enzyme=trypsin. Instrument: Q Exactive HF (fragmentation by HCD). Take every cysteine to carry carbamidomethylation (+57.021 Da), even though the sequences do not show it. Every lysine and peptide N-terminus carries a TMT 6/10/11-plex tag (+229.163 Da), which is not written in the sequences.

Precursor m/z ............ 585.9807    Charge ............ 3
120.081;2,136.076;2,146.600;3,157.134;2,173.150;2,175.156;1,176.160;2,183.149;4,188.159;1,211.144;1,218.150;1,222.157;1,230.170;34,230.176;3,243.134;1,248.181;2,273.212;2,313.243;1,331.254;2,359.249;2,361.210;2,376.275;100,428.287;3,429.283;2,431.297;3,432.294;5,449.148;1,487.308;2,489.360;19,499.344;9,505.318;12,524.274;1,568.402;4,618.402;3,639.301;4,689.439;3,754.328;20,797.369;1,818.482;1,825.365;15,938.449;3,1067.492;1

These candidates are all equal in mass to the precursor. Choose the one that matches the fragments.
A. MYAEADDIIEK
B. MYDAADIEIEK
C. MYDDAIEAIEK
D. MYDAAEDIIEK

The answer is MYDDAIEAIEK, option C.

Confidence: 0.99
Peak assignments:
y1	376.275
y2	505.318
y3	618.402
y4	689.439
y5	818.482
b1	361.210
b2	524.274
b3	639.301
b4	754.328
b5	825.365
b6	938.449
b7	1067.492
y1-17	359.249
y2-18	487.308
a5	797.369
IE internal	243.134
Imm-Y	136.076
cleaved tag	230.170